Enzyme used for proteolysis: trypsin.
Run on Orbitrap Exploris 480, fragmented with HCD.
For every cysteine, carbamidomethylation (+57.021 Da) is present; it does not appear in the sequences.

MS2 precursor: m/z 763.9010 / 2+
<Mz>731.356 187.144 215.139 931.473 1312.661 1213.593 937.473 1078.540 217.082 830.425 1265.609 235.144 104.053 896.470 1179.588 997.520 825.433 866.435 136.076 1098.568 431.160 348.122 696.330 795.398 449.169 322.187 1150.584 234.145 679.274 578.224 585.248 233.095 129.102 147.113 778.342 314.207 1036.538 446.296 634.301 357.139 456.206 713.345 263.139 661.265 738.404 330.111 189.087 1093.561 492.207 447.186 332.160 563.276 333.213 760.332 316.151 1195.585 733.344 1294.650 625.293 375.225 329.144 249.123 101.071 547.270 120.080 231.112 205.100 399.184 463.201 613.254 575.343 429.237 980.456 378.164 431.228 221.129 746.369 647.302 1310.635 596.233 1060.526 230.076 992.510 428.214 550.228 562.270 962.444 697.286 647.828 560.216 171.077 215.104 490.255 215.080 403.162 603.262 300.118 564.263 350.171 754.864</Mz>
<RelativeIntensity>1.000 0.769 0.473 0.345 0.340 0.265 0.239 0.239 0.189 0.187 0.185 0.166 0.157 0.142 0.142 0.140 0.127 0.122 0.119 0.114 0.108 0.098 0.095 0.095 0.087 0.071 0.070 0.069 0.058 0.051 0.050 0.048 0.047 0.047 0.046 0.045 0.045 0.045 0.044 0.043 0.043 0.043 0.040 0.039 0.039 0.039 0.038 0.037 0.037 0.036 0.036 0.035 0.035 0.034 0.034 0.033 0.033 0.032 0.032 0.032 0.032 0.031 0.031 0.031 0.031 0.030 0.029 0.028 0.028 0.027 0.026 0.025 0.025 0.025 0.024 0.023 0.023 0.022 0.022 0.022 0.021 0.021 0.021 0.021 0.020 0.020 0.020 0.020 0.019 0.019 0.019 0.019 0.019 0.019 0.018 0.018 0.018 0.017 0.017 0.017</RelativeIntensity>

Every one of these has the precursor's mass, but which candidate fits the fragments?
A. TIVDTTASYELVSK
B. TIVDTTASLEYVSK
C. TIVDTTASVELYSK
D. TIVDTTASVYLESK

TIVDTTASYELVSK, option A.

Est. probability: 0.99
Annotation: 129.102 is y1-H2O | 136.076 is imm Y | 147.113 is y1 | 187.144 is a2 | 215.139 is b2 | 234.145 is y2 | 314.207 is b3 | 316.151 is int VDT | 333.213 is y3 | 429.237 is b4 | 446.296 is y4 | 490.255 is y9-H2O++ | 575.343 is y5 | 647.828 is y12-H2O++ | 738.404 is y6 | 825.433 is y7 | 896.470 is y8 | 997.520 is y9 | 1098.568 is y10 | 1195.585 is y11-H2O | 1213.593 is y11 | 1294.650 is y12-H2O | 1312.661 is y12
Probable co-eluting peptide: TDMTFTVPSGDVEK, 2+, precursor 763.86. Ions: 217.082 is b2 | 348.122 is b3 | 375.225 is y3 | 449.169 is b4 | 547.270 is y5 | 634.301 is y6 | 697.286 is b6 | 731.356 is y7 | 830.425 is y8 | 931.473 is y9 | 1078.540 is y10 | 1179.588 is y11 | 1310.635 is y12